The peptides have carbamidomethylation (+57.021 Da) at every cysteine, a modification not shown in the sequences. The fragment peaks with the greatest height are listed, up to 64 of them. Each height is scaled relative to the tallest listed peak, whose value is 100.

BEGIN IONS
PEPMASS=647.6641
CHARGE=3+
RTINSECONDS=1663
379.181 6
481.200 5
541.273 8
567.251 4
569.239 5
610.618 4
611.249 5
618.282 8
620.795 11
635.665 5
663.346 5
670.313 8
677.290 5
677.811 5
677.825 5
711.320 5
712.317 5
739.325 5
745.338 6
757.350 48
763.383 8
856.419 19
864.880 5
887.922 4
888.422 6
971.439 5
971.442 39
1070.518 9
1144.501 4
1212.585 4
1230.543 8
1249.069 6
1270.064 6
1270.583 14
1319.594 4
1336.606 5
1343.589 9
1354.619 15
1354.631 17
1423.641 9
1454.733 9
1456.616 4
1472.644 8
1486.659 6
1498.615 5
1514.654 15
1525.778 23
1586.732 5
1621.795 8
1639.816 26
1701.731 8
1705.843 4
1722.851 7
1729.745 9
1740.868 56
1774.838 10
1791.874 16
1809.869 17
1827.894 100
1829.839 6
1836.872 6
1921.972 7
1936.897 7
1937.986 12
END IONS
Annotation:
663.346,y10^2
745.338,b7
763.383,y12^2
1454.733,y11
1525.778,y12
1621.795,y13-H2O
1639.816,y13
1722.851,y14-H2O
1740.868,y14
1809.869,y15-H2O
1827.894,y15
Leading candidate: ISTNAEERYTEMQLKK, probability 90%
Formula: C82H137N23O29S | Matched intensity: 36% | Backbone bonds with an ion: 7 of 15 | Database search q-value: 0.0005 | Neutral mass: 1939.970 Da | Order not fixed by the main ion series: R8-K16

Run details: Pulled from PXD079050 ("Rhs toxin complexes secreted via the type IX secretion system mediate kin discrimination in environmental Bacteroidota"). The sample material stems from Chryseobacterium nematophagum. Sample conditions: material: culture supernatant (secreted proteins); genotype: wild type; time: overnight culture; extract: TCA precipitation. The enzyme used for digestion was trypsin. What were the spectra measured on? timsTOF HT.